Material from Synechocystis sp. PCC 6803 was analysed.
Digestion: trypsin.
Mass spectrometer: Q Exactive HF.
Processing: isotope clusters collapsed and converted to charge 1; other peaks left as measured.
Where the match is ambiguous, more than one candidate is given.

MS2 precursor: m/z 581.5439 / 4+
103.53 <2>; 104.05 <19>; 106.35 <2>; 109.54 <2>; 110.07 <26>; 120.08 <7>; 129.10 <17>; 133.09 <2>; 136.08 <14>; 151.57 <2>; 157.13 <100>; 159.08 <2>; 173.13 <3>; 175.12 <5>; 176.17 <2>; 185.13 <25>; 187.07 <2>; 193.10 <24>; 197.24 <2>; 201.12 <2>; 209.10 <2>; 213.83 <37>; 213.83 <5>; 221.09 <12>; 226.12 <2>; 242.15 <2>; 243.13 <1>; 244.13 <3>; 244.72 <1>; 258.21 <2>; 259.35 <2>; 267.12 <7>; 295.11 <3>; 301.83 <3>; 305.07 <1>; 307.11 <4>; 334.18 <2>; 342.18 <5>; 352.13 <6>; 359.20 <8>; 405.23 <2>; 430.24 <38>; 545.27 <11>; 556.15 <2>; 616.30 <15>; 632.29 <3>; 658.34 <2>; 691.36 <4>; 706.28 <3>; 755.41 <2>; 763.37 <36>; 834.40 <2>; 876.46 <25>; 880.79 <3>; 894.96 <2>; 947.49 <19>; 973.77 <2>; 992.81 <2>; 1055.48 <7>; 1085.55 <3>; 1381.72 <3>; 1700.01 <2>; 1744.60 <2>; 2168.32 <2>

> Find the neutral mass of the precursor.
M = (m/z − 1.00728) × 4 = 2322.146 Da.

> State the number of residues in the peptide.
21 amino acid residues.

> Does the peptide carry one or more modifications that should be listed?
No, none.

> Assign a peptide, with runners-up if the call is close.
ALGYMYDKPTVHALFADAPSR (99%)

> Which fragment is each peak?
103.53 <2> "unassigned"; 104.05 <19> "imm(M)"; 106.35 <2> "unassigned"; 109.54 <2> "unassigned"; 110.07 <26> "imm(H)"; 120.08 <7> "imm(F)"; 129.10 <17> "unassigned"; 133.09 <2> "unassigned"; 136.08 <14> "imm(Y)"; 151.57 <2> "unassigned"; 157.13 <100> "a(2)"; 159.08 <2> "int AD-CO"; 173.13 <3> "int TV-CO"; 175.12 <5> "y(1)"; 176.17 <2> "unassigned"; 185.13 <25> "b(2)"; 187.07 <2> "int AD"; 193.10 <24> "int GY-CO"; 197.24 <2> "unassigned"; 201.12 <2> "int TV"; 209.10 <2> "int HA"; 213.83 <37> "unassigned"; 213.83 <5> "unassigned"; 221.09 <12> "int GY"; 226.12 <2> "unassigned"; 242.15 <2> "b(3)"; 243.13 <1> "unassigned"; 244.13 <3> "int DK"; 244.72 <1> "unassigned"; 258.21 <2> "unassigned"; 259.35 <2> "unassigned"; 267.12 <7> "int YM-CO"; 295.11 <3> "int YM"; 301.83 <3> "unassigned"; 305.07 <1> "unassigned"; 307.11 <4> "unassigned"; 334.18 <2> "int LGY"; 342.18 <5> "y(3)-NH3"; 352.13 <6> "int GYM"; 359.20 <8> "y(3)"; 405.23 <2> "unassigned"; 430.24 <38> "y(4)"; 545.27 <11> "y(5)"; 556.15 <2> "unassigned"; 616.30 <15> "y(6)"; 632.29 <3> "unassigned"; 658.34 <2> "unassigned"; 691.36 <4> "y(13)++"; 706.28 <3> "unassigned"; 755.41 <2> "y(14)++"; 763.37 <36> "y(7)"; 834.40 <2> "unassigned"; 876.46 <25> "y(8)"; 880.79 <3> "unassigned"; 894.96 <2> "unassigned"; 947.49 <19> "y(9)"; 973.77 <2> "unassigned"; 992.81 <2> "unassigned"; 1055.48 <7> "unassigned"; 1085.55 <3> "unassigned"; 1381.72 <3> "y(13)"; 1700.01 <2> "unassigned"; 1744.60 <2> "unassigned"; 2168.32 <2> "unassigned"